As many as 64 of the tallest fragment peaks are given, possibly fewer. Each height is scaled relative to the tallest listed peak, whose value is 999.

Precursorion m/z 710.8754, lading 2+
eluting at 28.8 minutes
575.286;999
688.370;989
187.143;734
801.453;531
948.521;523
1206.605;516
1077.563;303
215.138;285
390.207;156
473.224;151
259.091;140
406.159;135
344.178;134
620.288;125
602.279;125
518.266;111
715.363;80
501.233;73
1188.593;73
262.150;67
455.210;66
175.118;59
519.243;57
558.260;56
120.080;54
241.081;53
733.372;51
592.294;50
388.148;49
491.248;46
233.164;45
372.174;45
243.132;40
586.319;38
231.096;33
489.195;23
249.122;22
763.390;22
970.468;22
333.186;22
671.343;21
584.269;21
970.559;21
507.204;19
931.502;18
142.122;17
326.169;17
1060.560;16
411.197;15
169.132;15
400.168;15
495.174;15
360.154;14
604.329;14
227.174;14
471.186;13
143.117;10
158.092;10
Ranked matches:
1. TIEEFIIGQGASR [0.99]
PTMs: none
Chemical formula: C62H101N17O21
Mass error: +0.3 ppm
Explained intensity: 93%
Cleavages seen: 11 of 12
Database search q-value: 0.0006
Source protein: glutamate--tRNA ligase (SS50377_11077, V6LYG6)
Protein positions: 434-446
Order not shown by the fragments: T1-I2
Identified fragments:
175.118 → y1
262.150 → y2
333.186 → y3
390.207 → y4
518.266 → y5
575.286 → y6
688.370 → y7
801.453 → y8
948.521 → y9
1077.563 → y10
1206.605 → y11
215.138 → b2
344.178 → b3
473.224 → b4
620.288 → b5
733.372 → b6
158.092 → y1-NH3
558.260 → y6-NH3
671.343 → y7-NH3
931.502 → y9-NH3
1188.593 → y11-H2O
326.169 → b3-H2O
455.210 → b4-H2O
602.279 → b5-H2O
715.363 → b6-H2O
187.143 → a2
592.294 → a5
227.174 → int. II
231.096 → int. EE-CO
241.081 → int. EE-H2O
243.132 → int. IE
259.091 → int. EE
372.174 → int. IEE
388.148 → int. EEF-H2O
406.159 → int. EEF
519.243 → int. IEEF
120.080 → Imm-F

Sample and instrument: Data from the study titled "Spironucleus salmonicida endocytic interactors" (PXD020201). Sampled organism(s): Spironucleus salmonicida. Experimental condition: extract: native anti-HA co-immunoprecipitation eluate. Digestion: trypsin. MS/MS acquired on Orbitrap Fusion Lumos.